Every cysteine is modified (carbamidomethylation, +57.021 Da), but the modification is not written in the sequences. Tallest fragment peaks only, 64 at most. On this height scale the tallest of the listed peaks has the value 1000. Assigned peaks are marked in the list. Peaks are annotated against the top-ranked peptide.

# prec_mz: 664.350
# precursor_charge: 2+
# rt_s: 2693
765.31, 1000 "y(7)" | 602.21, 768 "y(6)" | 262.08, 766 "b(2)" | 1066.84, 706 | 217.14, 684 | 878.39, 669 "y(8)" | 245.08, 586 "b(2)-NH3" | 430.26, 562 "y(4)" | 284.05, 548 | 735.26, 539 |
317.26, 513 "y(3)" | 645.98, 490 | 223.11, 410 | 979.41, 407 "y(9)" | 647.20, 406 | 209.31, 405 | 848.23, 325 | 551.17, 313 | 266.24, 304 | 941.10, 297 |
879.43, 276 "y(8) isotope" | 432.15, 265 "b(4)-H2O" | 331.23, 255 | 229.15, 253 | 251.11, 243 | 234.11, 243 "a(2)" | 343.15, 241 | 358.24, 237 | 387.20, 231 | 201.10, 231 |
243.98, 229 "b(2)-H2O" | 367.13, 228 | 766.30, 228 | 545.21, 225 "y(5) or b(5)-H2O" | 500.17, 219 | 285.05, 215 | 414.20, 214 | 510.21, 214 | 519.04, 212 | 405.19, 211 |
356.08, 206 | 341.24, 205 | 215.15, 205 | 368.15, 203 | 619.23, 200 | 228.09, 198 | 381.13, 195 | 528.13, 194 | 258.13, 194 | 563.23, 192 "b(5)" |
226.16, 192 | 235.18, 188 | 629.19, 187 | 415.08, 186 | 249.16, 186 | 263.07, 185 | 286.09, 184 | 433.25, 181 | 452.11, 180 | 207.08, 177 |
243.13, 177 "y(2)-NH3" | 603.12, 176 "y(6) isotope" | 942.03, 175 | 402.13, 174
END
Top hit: FNSTLYGDLGLK
Confidence: very high
PTMs: none
Share of listed intensity explained: 35%
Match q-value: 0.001
Cleavage: one end was not made by the enzyme
Order not shown by the fragments: F1-N2, G7-D8, G10-K12

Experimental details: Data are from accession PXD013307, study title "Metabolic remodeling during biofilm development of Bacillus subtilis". Species sampled: Bacillus subtilis subsp. subtilis NCIB 3610 = ATCC 6051 = DSM 10. Sample conditions: strain: NCIB 3610; material: pellicle biofilm cells; time: 28 h. Cleaved with trypsin. Frag. method: HCD. Fragment masses are of low resolution, good to about 0.5 m/z.